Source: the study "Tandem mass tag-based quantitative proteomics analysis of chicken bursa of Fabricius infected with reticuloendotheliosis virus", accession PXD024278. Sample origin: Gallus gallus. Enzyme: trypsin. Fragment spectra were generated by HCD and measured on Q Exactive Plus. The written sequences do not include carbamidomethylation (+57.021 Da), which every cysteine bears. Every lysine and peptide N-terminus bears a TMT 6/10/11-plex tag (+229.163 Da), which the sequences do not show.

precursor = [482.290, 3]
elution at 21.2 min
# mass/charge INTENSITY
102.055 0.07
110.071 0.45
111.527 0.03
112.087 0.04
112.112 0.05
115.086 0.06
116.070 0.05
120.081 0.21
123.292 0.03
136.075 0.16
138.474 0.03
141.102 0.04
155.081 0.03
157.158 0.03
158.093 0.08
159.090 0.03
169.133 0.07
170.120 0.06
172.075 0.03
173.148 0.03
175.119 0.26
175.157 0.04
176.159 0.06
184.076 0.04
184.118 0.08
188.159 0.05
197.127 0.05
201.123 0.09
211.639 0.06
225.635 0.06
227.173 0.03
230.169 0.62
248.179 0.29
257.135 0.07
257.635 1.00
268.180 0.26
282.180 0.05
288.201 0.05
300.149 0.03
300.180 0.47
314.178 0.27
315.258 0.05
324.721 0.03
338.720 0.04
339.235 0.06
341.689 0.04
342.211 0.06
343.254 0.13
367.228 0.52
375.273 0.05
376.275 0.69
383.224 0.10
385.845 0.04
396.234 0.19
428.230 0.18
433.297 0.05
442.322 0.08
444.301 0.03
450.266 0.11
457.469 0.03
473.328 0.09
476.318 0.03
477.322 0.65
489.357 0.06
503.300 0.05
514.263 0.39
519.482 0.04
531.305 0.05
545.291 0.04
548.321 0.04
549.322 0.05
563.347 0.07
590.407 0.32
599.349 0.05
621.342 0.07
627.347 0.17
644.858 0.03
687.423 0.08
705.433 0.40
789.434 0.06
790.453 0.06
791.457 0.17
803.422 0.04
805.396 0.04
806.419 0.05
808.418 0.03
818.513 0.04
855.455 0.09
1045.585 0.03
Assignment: HM(ox)LLDLTK [high, 99%]
Modified residues: oxidation on M2 | Molecular formula: C59[13C]8H115N13[15N]2O17S | Matched intensity: 57% | From protein: DUF5577 domain-containing protein (LOC101748353, A0A8V0Y694) | Position in protein: 111-118 | Taxon: Gallus gallus | Neutral mass: 1443.848 Da
What each peak is:
- 257.64: b2++
- 376.28: y1
- 477.32: y2
- 230.17: intact tag
- 367.23: b1
- 110.07: imm(H)
- 705.43: y4
- 514.26: b2
- 590.41: y3
- 314.18: b3++
- 428.23: b5++
- 791.46: b5-CH4SO
- 627.35: b3
- 450.27: b2-CH4SO
- 855.46: b5
- 687.42: y4-H2O
- 184.12: b1++
- 563.35: b3-CH4SO
- 339.24: a1
- 599.35: a3
- 531.31: y7-NH3++
- 818.51: y5
- 227.17: internal-LL